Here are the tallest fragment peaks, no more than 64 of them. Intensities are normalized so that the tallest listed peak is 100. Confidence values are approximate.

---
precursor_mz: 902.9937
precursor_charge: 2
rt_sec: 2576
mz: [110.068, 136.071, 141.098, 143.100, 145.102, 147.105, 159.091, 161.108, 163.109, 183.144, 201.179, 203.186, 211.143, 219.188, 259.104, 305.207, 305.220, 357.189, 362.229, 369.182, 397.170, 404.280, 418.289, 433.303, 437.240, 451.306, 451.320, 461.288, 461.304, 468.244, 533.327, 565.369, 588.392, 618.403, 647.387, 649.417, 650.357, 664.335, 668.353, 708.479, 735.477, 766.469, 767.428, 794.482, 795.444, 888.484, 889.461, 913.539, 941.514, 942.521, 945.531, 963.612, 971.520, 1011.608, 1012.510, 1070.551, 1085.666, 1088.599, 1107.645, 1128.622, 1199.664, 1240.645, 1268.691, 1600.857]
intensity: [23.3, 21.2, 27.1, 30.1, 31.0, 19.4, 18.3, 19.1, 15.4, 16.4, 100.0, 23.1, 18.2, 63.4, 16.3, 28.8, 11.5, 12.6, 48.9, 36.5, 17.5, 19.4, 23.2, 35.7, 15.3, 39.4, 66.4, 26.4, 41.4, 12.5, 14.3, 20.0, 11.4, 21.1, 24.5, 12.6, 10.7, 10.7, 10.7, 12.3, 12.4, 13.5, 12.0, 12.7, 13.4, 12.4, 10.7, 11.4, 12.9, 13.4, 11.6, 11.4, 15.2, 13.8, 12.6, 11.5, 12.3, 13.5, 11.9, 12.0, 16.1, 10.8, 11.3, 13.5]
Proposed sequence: (itraq8)-GVWFFEGLNK(itraq8)
Probability: 99%
Could also be: none in contention
Modifications: an iTRAQ 8-plex tag on the N-terminus and an iTRAQ 8-plex tag on K10
Explained intensity: 24%
Backbone bonds with an ion: 7 of 9
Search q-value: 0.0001
Protein: Alpha/beta hydrolase fold-3 domain-containing protein (Ahy_B05g078600, A0A444Z7K0)
Protein positions: 268-277
Measured neutral mass: 1803.973 Da
Order not shown by the fragments: G7-L8
What each peak is:
| m/z | ion |
|---|---|
| 159.091 | imm W |
| 362.229 | b1 |
| 433.303 | a2 |
| 451.320 | y1 |
| 461.304 | b2 |
| 565.369 | y2 |
| 647.387 | b3 |
| 735.477 | y4 |
| 941.514 | b5 |
| 942.521 | b5 iso1 |
| 1070.551 | b6 |
| 1240.645 | b8 |

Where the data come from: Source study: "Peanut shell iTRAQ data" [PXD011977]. Species: Arachis hypogaea. The sample: run type: fraction series; material: shell; extract: high-pH reversed-phase peptide fraction; itraq channels: mixed treatment conditions. Enzyme used for proteolysis: trypsin. Instrument of acquisition: TripleTOF 5600.